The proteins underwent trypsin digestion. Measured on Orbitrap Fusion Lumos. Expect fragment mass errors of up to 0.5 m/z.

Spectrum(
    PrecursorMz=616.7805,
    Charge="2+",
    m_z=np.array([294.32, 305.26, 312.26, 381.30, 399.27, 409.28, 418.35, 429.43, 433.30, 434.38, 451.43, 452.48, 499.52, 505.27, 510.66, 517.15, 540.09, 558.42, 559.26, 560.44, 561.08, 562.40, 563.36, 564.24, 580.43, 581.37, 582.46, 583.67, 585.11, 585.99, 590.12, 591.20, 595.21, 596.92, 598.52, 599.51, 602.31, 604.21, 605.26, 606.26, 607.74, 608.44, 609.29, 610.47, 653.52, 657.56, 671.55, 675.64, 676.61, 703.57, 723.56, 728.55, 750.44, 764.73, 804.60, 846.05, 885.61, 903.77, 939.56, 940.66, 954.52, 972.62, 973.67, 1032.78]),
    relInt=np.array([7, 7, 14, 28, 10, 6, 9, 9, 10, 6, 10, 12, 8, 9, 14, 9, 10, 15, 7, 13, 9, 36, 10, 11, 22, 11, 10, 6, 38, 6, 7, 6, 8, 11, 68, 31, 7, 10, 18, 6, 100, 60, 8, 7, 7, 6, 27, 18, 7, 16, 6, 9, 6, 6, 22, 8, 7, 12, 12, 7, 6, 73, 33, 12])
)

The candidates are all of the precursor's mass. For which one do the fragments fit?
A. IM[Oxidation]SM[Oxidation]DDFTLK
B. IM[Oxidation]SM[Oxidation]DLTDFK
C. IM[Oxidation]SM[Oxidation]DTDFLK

Choose B, IM[Oxidation]SM[Oxidation]DLTDFK. The b and y ions that match come to 6 for A, 10 for B and 6 for C.

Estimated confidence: almost certain
Identified fragments: 294.32: y2+, 312.26: y5++, 409.28: y3+, 560.44: y9++, 607.74: precursor-H2O++, 723.56: b6+, 885.61: y7+, 939.56: b8+, 940.66: b8+ isotope, 954.52: y8-H2O+, 972.62: y8+, 973.67: y8+ isotope